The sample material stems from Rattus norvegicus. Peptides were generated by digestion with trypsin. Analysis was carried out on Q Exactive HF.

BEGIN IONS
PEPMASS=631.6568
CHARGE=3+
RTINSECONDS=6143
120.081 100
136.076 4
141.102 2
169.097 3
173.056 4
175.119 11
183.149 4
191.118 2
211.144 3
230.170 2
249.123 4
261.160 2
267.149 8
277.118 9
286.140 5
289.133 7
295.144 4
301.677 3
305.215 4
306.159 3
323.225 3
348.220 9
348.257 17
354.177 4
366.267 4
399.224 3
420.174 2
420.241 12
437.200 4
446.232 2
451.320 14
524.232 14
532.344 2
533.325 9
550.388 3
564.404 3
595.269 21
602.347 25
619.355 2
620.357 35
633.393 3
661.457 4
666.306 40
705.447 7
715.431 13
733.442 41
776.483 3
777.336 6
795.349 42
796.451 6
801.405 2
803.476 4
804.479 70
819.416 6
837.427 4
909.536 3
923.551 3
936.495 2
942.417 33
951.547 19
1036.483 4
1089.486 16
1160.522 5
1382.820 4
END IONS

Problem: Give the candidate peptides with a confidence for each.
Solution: [+304.2071]-DISLAFFEAASMMR
Assignment confidence: 0.99
Next best: none close

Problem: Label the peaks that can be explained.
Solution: F immonium = 120.081; b5 = 804.479; y7 = 795.349; b4 = 733.442; y6 = 666.306; b3 = 620.357; y8 = 942.417; b3-18 = 602.347; y5 = 595.269; b6 = 951.547; y9 = 1089.486; y4 = 524.232; b4-18 = 715.431; b1 = 420.241; y1 = 175.119; b2 = 533.325; int(FE) = 277.118; int(FF-28) = 267.149; a4 = 705.447; y2-17 = 289.133; y7-18 = 777.336; y10 = 1160.522; int(FE-28) = 249.123; intact tag = 305.215; y3 = 437.200; int(FF) = 295.144; a5 = 776.483; a6 = 923.551; y2 = 306.159; y3-17 = 420.174

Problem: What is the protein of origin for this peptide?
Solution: Tyrosine-protein kinase (Jak1, A6JRN2), residues 629 to 642.

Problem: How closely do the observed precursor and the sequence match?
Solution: Calc. m/z 631.6572, error -0.6 ppm.

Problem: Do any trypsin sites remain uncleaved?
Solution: Missed sites: 0.